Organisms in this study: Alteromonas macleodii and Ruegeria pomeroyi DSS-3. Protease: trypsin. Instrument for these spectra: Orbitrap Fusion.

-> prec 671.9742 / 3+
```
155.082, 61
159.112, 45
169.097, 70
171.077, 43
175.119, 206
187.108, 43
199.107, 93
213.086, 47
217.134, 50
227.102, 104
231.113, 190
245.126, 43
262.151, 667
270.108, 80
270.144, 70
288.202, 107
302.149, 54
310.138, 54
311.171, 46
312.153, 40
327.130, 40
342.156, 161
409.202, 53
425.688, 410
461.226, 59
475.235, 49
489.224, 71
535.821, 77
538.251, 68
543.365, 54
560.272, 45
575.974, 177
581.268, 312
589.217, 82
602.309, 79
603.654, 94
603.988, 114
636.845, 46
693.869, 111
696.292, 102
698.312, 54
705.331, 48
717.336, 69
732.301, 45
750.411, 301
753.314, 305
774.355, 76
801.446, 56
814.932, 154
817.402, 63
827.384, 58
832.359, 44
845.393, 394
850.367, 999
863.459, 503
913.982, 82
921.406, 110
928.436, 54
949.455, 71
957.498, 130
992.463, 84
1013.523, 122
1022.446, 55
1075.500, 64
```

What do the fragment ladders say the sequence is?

In neutral form, the 3+ precursor at m/z 671.9742 has a mass of 2012.901 Da.

y series read C-terminus first; origin at water plus a proton (19.018):
y1 175.119: +156.101 = R
y2 262.151: +87.032 = S
y ion 581.268: +319.117 = residues left unassigned
y ion 696.292: +115.024 = D
y ion 753.314: +57.022 = G
y ion 850.367: +97.053 = P
y ion 921.406: +71.039 = A
y ion 1022.446: +101.040 = T
From the last y ion to the intact peptide (MH+): 991.46 = residues left unassigned

Start at 1.007 (a proton) and follow the b series from the N-terminus:
b ion 342.156: +341.149 = residues left unassigned
b ion 489.224: +147.068 = F
b ion 602.309: +113.085 = L/I
b ion 717.336: +115.027 = D
b ion 774.355: +57.019 = G
b ion 845.393: +71.038 = A
b ion 992.463: +147.070 = F

Together the steps give {341.149}FLDGAFTAPGD{319.117}SR, with each open stretch written as its mass. Any L could be I.

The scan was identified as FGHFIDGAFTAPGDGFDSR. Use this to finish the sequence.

- FGH: calculated 341.149, observed 341.149
- GFD: calculated 319.117, observed 319.117
Calculated mass 2012.902 Da; observed 2012.901 Da.

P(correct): 99%
Fragment annotation:
- PG internal, 155.082
- AP internal, 169.097
- y1, 175.119
- y2-NH3, 245.126
- y2, 262.151
- PGD internal, 270.108
- TAP internal, 270.144
- PGDG internal, 327.130
- b3, 342.156
- y8++, 425.688
- a4, 461.226
- b4, 489.224
- b10-H2O++, 538.251
- y5, 581.268
- b5, 602.309
- y6, 696.292
- b6, 717.336
- y7, 753.314
- b7, 774.355
- a8, 817.402
- b8-H2O, 827.384
- y8-H2O, 832.359
- b8, 845.393
- y8, 850.367
- y9, 921.406
- b9, 992.463
- y10, 1022.446
- b10-H2O, 1075.500